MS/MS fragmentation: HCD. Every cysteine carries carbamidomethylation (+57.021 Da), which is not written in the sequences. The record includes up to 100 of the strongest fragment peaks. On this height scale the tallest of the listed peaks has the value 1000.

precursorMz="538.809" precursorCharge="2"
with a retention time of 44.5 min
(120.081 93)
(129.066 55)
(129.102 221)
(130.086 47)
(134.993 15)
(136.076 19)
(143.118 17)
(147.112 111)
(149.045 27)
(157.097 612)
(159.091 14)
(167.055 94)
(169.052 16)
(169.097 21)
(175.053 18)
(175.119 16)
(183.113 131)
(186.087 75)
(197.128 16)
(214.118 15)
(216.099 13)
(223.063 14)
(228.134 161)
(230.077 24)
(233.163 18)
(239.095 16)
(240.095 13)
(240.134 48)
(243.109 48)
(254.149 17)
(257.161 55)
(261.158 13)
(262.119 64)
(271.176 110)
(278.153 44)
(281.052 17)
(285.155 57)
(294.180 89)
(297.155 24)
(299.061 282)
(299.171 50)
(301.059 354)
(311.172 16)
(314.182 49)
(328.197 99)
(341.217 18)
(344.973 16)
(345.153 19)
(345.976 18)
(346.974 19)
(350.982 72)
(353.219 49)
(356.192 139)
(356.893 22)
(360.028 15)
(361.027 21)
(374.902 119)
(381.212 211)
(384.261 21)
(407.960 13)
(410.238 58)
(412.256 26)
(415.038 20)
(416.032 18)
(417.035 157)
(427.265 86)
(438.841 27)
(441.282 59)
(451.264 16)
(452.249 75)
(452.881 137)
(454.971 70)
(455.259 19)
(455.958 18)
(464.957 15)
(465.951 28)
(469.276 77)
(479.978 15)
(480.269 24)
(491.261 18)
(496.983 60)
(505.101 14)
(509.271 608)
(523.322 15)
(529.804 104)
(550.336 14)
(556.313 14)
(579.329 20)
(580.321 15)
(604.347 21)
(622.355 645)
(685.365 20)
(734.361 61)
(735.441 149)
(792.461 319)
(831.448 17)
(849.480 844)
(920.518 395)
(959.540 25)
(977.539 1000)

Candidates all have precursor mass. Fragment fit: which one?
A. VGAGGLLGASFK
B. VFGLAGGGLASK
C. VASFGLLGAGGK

Select A (VGAGGLLGASFK). Match counts for b and y ions: 15 for A, 2 for B and 4 for C.

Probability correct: 99%
Assigned peaks: 977.539 = y11+ | 849.480 = y9+ | 622.355 = y6+ | 157.097 = b2+ | 509.271 = y5+ | 920.518 = y10+ | 792.461 = y8+ | 129.102 = a2+ | 381.212 = y3+ | 228.134 = b3+ | 735.441 = y7+ | 147.112 = y1+ | 529.804 = prec-H2O++ | 120.081 = F immonium | 294.180 = y2+ | 427.265 = a6+ | 186.087 = int(GAG) | 452.249 = y4+ | 285.155 = b4+ | 129.066 = int(GA) | 257.161 = a4+ | 299.171 = int(AGGL) | 243.109 = int(GAGG) | 130.086 = y1-NH3+ | 480.269 = y11-H2O++ | 604.347 = y6-H2O+ | 455.259 = b6+ | 491.261 = y5-H2O+ | 341.217 = int(GGLL) | 550.336 = b7-H2O+ | 216.099 = int(GAS)